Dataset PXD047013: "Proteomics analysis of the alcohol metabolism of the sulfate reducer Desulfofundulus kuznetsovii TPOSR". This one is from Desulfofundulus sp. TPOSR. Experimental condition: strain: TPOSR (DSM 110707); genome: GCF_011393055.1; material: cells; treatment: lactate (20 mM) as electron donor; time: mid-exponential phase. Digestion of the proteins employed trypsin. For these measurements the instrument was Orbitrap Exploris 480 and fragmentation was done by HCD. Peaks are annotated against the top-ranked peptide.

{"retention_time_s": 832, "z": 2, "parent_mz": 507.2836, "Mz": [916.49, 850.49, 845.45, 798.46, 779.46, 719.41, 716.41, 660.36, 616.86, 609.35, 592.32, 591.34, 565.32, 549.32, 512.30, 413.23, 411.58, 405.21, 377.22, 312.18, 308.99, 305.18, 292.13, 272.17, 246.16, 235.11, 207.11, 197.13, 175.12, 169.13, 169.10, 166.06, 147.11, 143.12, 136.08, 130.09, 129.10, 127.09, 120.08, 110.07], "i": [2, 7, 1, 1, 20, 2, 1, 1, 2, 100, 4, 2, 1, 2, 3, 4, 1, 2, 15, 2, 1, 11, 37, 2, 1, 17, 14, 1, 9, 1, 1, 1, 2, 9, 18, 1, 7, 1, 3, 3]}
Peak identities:
- y1, 175.12
- y2, 312.18
- y3, 413.23
- y4, 512.30
- y5, 609.35
- y5++, 305.18
- y7, 779.46
- y8, 850.49
- b2, 235.11
- b3, 292.13
- b4, 405.21
- y5-H2O, 591.34
- y5-NH3, 592.32
- a2, 207.11
- a4, 377.22
- int(PV-CO), 169.13
- int(PV), 197.13
- imm(H), 110.07
- imm(Y), 136.08
Match: YAGIPVTHR (confidence 0.99)
PTMs: none
Calculated monoisotopic mass: 1012.5454 Da
Explained intensity: 85%
Bond coverage: 8 of 8
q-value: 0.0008
Peptide ends: one end was not made by the enzyme
Order not fixed by the main ion series: none